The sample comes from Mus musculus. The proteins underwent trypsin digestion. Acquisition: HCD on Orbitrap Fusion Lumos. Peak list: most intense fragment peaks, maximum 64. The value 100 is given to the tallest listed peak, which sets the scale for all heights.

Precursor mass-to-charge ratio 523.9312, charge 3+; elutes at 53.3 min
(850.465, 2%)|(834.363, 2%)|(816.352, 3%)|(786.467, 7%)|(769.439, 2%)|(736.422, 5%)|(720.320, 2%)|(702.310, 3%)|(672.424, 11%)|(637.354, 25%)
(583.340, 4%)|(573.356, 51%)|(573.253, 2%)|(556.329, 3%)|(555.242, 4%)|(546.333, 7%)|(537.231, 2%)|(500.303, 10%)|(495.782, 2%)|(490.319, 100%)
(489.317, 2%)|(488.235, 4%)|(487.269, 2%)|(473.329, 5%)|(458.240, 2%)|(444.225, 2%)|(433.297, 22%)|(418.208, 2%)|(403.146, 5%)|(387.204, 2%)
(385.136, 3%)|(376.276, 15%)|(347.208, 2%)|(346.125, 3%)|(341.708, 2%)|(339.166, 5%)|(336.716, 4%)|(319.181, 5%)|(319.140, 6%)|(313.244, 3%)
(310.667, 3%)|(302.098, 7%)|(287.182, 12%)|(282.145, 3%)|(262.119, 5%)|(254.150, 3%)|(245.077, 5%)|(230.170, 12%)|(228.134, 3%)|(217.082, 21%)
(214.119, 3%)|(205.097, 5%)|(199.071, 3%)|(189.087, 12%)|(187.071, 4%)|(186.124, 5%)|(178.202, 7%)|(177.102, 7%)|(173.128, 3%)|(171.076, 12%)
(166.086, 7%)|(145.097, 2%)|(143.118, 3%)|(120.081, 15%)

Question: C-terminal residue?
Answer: Lysine, K.

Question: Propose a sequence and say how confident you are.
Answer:
1) TDEGLGFNVM[Oxidation]GGK[TMT6plex] - confident, 99%

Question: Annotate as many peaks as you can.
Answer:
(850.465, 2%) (y6)|(834.363, 2%) (b8)|(816.352, 3%) (b8-H2O)|(786.467, 7%) (y6-CH4SO)|(769.439, 2%) (n/a)|(736.422, 5%) (y5)|(720.320, 2%) (b7)|(702.310, 3%) (b7-H2O)|(672.424, 11%) (y5-CH4SO)|(637.354, 25%) (y4)
(583.340, 4%) (n/a)|(573.356, 51%) (y4-CH4SO)|(573.253, 2%) (b6)|(556.329, 3%) (n/a)|(555.242, 4%) (b6-H2O)|(546.333, 7%) (n/a)|(537.231, 2%) (n/a)|(500.303, 10%) (n/a)|(495.782, 2%) (n/a)|(490.319, 100%) (y3)
(489.317, 2%) (n/a)|(488.235, 4%) (n/a)|(487.269, 2%) (n/a)|(473.329, 5%) (n/a)|(458.240, 2%) (n/a)|(444.225, 2%) (n/a)|(433.297, 22%) (y2)|(418.208, 2%) (int. GFNV)|(403.146, 5%) (b4)|(387.204, 2%) (n/a)
(385.136, 3%) (b4-H2O)|(376.276, 15%) (y1)|(347.208, 2%) (n/a)|(346.125, 3%) (b3)|(341.708, 2%) (n/a)|(339.166, 5%) (n/a)|(336.716, 4%) (n/a)|(319.181, 5%) (y4 2+)|(319.140, 6%) (int. GFN)|(313.244, 3%) (n/a)
(310.667, 3%) (y4-NH3 2+)|(302.098, 7%) (int. DEG)|(287.182, 12%) (y4-CH4SO 2+)|(282.145, 3%) (n/a)|(262.119, 5%) (int. FN)|(254.150, 3%) (n/a)|(245.077, 5%) (int. DE)|(230.170, 12%) (cleaved tag)|(228.134, 3%) (int. GLG)|(217.082, 21%) (b2)
(214.119, 3%) (int. NV)|(205.097, 5%) (int. GF)|(199.071, 3%) (b2-H2O)|(189.087, 12%) (a2)|(187.071, 4%) (int. EG)|(186.124, 5%) (int. NV-CO)|(178.202, 7%) (n/a)|(177.102, 7%) (int. GF-CO)|(173.128, 3%) (n/a)|(171.076, 12%) (n/a)
(166.086, 7%) (n/a)|(145.097, 2%) (n/a)|(143.118, 3%) (n/a)|(120.081, 15%) (immonium F)

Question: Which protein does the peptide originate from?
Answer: Protein lin-7 homolog A (Lin7a, Q8JZS0), residues 114 to 126.